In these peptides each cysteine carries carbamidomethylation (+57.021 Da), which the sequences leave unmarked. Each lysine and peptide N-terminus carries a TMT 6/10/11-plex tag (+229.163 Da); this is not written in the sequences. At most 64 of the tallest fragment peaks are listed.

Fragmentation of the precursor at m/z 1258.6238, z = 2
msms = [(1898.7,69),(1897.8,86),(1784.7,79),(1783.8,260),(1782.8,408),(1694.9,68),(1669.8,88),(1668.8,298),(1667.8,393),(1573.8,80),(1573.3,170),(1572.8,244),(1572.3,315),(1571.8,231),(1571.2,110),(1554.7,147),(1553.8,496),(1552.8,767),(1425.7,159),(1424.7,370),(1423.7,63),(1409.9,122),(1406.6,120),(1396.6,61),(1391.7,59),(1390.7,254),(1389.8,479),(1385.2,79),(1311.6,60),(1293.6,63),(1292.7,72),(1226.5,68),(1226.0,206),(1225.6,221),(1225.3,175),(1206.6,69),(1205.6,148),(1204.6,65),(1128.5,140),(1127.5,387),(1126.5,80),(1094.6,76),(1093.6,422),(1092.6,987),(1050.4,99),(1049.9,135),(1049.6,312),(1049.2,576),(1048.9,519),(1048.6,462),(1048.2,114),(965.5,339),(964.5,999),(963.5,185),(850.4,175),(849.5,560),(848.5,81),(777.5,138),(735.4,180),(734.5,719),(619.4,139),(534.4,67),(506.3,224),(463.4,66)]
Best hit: FELN(+0.98)DDYPSLPSMGWASK
Confidence: secure, 98%
Formula: C109[13C]8H172N22[15N]2O35S | Calculated monoisotopic mass: 2515.2347 Da | Mass error: -0.6 ppm | Matched intensity: 65% | Protein match: Beta-crystallin A2 (CRYBA2, P26444) | Protein's organism: Bos taurus | Neutral mass: 2515.233 Da | Residues the ladder does not order: F1-E2, P11-M13, G14-W15, S17-K18
Labelled peaks: 463.4 y2, 506.3 b2, 534.4 y3, 619.4 b3, 734.5 b4, 735.4 b4 isotope, 777.5 y5, 849.5 b5, 850.4 b5 isotope, 964.5 b6, 965.5 b6 isotope, 1092.6 y8, 1093.6 y8 isotope, 1127.5 b7, 1128.5 b7 isotope, 1205.6 y9, 1292.7 y10, 1311.6 b9, 1389.8 y11, 1390.7 y11 isotope, 1396.6 a10, 1406.6 b10-H2O, 1424.7 b10, 1425.7 b10 isotope, 1552.8 y12, 1553.8 y12 isotope, 1667.8 y13, 1668.8 y13 isotope, 1782.8 y14, 1783.8 y14 isotope, 1897.8 y15, 1898.7 y15 isotope

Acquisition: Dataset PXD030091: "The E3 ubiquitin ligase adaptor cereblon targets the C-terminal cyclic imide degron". Species listed for the study: Homo sapiens and Bos taurus. Recorded for this sample: material: eye lens; extract: tryptic peptides, high-pH reversed-phase fraction; fraction: 4. Enzymatic digestion was performed using trypsin. The fragmentation method was CID, and the measurements were made on Orbitrap Fusion Lumos. Low-resolution MS/MS; allow 0.5 m/z on fragment masses.